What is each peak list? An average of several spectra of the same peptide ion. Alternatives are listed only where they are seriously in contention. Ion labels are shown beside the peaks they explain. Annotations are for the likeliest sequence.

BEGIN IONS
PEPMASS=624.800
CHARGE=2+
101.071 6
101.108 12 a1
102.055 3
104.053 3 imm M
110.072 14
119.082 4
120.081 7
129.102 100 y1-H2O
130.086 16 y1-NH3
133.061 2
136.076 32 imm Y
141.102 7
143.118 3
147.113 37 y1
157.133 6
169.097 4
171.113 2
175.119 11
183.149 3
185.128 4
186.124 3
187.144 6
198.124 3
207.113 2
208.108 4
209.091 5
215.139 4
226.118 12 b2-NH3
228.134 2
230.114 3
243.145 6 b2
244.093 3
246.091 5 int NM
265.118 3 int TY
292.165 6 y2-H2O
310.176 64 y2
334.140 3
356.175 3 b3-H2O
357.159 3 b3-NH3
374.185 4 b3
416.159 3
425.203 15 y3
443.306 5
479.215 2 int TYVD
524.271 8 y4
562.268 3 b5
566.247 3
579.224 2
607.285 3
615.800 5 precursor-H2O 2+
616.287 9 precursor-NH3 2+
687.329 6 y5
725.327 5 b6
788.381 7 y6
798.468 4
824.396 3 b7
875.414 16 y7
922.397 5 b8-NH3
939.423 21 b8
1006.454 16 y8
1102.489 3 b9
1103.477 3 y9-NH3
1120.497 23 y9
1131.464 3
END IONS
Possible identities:
* KNMSTYVDYK | 99%
Formula: C55H85N13O18S | Share of listed intensity explained: 77% | Bond coverage: 9 of 9

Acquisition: Derived from Escherichia coli. Fragmentation | HCD.